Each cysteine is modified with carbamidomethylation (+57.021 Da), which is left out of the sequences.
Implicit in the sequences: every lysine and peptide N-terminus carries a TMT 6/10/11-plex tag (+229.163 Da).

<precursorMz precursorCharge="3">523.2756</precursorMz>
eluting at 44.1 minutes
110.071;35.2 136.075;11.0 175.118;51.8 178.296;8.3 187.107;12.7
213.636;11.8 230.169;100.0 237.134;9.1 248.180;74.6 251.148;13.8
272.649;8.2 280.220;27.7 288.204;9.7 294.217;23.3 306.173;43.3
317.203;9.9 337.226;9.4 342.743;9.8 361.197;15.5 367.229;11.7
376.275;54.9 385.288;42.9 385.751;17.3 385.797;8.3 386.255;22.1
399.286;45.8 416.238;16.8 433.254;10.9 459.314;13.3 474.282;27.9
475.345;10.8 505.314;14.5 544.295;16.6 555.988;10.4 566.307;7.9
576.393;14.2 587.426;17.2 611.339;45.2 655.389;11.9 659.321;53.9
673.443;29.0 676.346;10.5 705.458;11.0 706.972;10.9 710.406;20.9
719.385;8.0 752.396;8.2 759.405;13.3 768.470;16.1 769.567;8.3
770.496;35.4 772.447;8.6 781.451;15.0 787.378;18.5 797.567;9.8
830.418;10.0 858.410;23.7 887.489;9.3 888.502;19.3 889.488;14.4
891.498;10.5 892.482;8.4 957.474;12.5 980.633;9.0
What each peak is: y1 (175.12), y2 (361.20), y3 (474.28), y4 (611.34), y4(2+) (306.17), y5 (710.41), y6 (781.45), b2 (416.24), b3 (544.30), b4 (659.32), b5 (787.38), b6 (858.41), b7 (957.47), y7-NH3 (892.48), a6 (830.42), immonium H (110.07), tag ion (230.17)
Proposed sequence: GEQDQAVHLWR
Chance of being right: 99%
Also possible: n/a
PTMs: only the fixed ones
Calculated mass: 1566.8106 Da
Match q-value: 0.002
Precursor neutral mass: 1566.805 Da
Specificity: one end was not made by the enzyme
Order not fixed by the main ion series: G1-E2

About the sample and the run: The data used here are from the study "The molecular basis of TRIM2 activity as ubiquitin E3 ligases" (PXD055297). Organisms in this study: Homo sapiens and Mus musculus. Sample conditions: method: TMT isobaric labelling, high pH reversed-phase fractionation, nanoLC-MS/MS DDA; fraction: fraction 7. Digested with trypsin. Peptides were fragmented with HCD.